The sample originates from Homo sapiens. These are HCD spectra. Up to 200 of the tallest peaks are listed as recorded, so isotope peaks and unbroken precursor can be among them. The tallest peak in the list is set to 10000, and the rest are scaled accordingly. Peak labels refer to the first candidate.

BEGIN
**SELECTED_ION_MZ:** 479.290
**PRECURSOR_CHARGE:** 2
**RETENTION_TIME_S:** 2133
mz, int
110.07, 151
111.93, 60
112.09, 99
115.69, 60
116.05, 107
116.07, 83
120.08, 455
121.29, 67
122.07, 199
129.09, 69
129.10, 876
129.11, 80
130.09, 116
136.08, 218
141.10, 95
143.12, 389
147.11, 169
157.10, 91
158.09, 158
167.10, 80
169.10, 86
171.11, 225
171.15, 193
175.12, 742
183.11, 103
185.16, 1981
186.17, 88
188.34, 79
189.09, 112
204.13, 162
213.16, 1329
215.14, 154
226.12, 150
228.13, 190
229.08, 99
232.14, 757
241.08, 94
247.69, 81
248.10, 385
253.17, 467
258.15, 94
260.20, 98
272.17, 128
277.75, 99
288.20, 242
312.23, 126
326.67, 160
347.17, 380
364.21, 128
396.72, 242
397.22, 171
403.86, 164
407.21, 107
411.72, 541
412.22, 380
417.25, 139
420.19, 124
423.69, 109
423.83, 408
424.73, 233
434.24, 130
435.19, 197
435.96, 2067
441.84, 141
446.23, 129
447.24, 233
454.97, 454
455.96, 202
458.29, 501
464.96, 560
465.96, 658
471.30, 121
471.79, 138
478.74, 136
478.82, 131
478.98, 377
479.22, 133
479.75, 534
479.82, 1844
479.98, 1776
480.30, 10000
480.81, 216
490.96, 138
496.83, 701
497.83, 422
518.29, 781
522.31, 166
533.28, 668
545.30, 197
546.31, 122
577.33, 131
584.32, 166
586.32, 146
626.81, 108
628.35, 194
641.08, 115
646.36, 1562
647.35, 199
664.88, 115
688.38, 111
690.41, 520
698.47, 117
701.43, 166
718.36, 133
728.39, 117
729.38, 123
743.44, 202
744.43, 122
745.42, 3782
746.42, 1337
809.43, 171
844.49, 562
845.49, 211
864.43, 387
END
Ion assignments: y_1 +R 175.12 | y_2 +G 232.14 | y_3 +D 347.17 | y_6 +IVS 646.36 | y_7 +V 745.42 | y_8 +V 844.49 | b_2 +LV 213.16 | b_3 +V 312.23 | y_1-NH3 158.09 | y_6-H2O 628.35 | y_7-NH3 728.39 | y_7-H2O++ 364.21 | a_2 185.16 | R-NH3 immonium 112.09 | a_2 isotope 186.17 | y_7 isotope 746.42 | y_8 isotope 845.49
Interpretation: LVVIVSDGR
Match confidence: confident
Elemental formula: C42H76N12O13 | Calculated mass: 956.5655 Da | Backbone bonds with an ion: 6 of 8 | Order taken from the database: I4-S6